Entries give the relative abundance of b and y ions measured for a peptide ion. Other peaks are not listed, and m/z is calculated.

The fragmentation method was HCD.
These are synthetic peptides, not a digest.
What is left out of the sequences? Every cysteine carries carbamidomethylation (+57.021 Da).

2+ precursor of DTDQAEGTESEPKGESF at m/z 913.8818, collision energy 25
• m/z:166.086; i:400; assignment:y1
• m/z:217.082; i:1100; assignment:b2
• m/z:253.118; i:2100; assignment:y2
• m/z:332.109; i:600; assignment:b3
• m/z:439.182; i:200; assignment:y4
• m/z:460.167; i:2400; assignment:b4
• m/z:531.205; i:3401; assignment:b5
• m/z:567.277; i:500; assignment:y5
• m/z:660.247; i:2500; assignment:b6
• m/z:664.330; i:10000; assignment:y6
• m/z:717.269; i:600; assignment:b7
• m/z:748.331; i:600; assignment:y14++
• m/z:787.826; i:400; assignment:b15++
• m/z:793.373; i:1000; assignment:y7
• m/z:805.844; i:400; assignment:y15++
• m/z:818.316; i:800; assignment:b8
• m/z:831.342; i:600; assignment:b16++
• m/z:880.405; i:3000; assignment:y8
• m/z:947.359; i:900; assignment:b9
• m/z:1009.447; i:2300; assignment:y9
• m/z:1034.391; i:300; assignment:b10
• m/z:1110.495; i:1400; assignment:y10
• m/z:1163.433; i:800; assignment:b11
• m/z:1167.516; i:5601; assignment:y11
• m/z:1296.559; i:2700; assignment:y12
• m/z:1367.596; i:1600; assignment:y13
• m/z:1574.645; i:200; assignment:b15

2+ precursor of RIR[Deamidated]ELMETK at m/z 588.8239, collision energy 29
• m/z:147.113; i:3101; assignment:y1
• m/z:248.160; i:10000; assignment:y2
• m/z:270.192; i:100; assignment:b2
• m/z:335.206; i:600; assignment:b5++
• m/z:377.203; i:900; assignment:y3
• m/z:400.726; i:200; assignment:b6++
• m/z:427.278; i:300; assignment:b3
• m/z:465.247; i:100; assignment:b7++
• m/z:508.244; i:700; assignment:y4
• m/z:515.771; i:300; assignment:b8++
• m/z:556.320; i:1300; assignment:b4
• m/z:621.328; i:700; assignment:y5
• m/z:669.404; i:2200; assignment:b5
• m/z:750.370; i:600; assignment:y6
• m/z:800.445; i:3201; assignment:b6
• m/z:929.487; i:8799; assignment:b7
• m/z:1020.539; i:100; assignment:y8
• m/z:1030.535; i:2500; assignment:b8

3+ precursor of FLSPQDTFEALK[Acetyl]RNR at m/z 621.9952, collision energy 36
• m/z:175.119; i:600; assignment:y1
• m/z:261.160; i:2100; assignment:b2
• m/z:289.162; i:300; assignment:y2
• m/z:348.192; i:400; assignment:b3
• m/z:400.248; i:900; assignment:y6++
• m/z:464.770; i:300; assignment:y7++
• m/z:538.304; i:600; assignment:y8++
• m/z:588.828; i:5698; assignment:y9++
• m/z:646.341; i:3899; assignment:y10++
• m/z:710.371; i:3701; assignment:y11++
• m/z:758.897; i:7798; assignment:y12++
• m/z:799.490; i:400; assignment:y6
• m/z:802.413; i:10000; assignment:y13++
• m/z:858.955; i:1100; assignment:y14++
• m/z:928.532; i:200; assignment:y7
• m/z:1291.675; i:200; assignment:y10

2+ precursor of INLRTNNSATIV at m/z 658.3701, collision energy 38
• m/z:118.086; i:952; assignment:y1
• m/z:228.134; i:5239; assignment:b2
• m/z:231.170; i:5713; assignment:y2
• m/z:341.218; i:714; assignment:b3
• m/z:413.730; i:2380; assignment:b7++
• m/z:457.246; i:2620; assignment:b8++
• m/z:497.319; i:2380; assignment:b4
• m/z:543.289; i:952; assignment:b10++
• m/z:598.367; i:714; assignment:b5
• m/z:712.410; i:4285; assignment:b6
• m/z:826.453; i:6904; assignment:b7
• m/z:913.485; i:5952; assignment:b8
• m/z:975.522; i:476; assignment:y9
• m/z:984.522; i:7383; assignment:b9
• m/z:1085.570; i:10000; assignment:b10
• m/z:1088.606; i:714; assignment:y10

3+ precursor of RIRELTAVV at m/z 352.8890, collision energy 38
• m/z:118.086; i:10000; assignment:y1
• m/z:213.650; i:2073; assignment:b3++
• m/z:217.155; i:366; assignment:y2
• m/z:270.192; i:732; assignment:b2
• m/z:278.172; i:6709; assignment:b4++
• m/z:334.714; i:2439; assignment:b5++
• m/z:385.238; i:7925; assignment:b6++
• m/z:420.756; i:2073; assignment:b7++
• m/z:426.294; i:732; assignment:b3
• m/z:668.420; i:488; assignment:b5
• m/z:769.468; i:2317; assignment:b6
• m/z:840.505; i:975; assignment:b7